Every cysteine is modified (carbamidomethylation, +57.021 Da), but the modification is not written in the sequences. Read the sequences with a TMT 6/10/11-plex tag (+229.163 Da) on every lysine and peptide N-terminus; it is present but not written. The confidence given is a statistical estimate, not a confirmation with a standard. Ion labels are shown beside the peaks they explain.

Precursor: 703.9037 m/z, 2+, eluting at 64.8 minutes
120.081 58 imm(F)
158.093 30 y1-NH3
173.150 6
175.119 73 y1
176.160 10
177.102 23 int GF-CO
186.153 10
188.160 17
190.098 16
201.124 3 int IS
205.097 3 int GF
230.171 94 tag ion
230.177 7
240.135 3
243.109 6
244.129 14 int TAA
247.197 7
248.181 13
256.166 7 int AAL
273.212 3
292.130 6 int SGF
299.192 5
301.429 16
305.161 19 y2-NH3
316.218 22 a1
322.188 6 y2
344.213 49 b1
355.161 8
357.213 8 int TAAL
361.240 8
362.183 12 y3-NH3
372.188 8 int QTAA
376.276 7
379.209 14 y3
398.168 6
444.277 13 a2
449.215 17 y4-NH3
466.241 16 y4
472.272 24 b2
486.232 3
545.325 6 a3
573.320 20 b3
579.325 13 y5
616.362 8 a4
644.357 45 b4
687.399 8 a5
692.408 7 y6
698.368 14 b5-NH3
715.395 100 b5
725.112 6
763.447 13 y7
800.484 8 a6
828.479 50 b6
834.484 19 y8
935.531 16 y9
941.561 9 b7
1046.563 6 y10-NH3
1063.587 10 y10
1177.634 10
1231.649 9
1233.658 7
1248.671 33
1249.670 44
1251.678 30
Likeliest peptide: NQTAALISGFR 99%
Mods: only the fixed ones; Theoretical neutral mass: 1405.7881 Da; Precursor mass error: +3.4 ppm; Intensity explained: 75%; Bond coverage: 10 of 10; Protein: Ubiquitin-protein ligase E3B (Ube3b, Q9ES34); Protein positions: 896-906; Species: Mus musculus; Precursor neutral mass: 1405.793 Da

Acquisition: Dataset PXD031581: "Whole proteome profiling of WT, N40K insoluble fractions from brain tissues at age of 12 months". The sample under study is from Mus musculus. Conditions of this sample: run type: fraction series; material: hippocampus; time: 12 months of age; extract: RIPA-insoluble fraction (8 M urea, 2% SDS); tmt mix: wild type and N40K transgenic; fraction: 15. Protein digestion was performed with trypsin. Mass spectrometer: Q Exactive HF. Fragmentation method: HCD.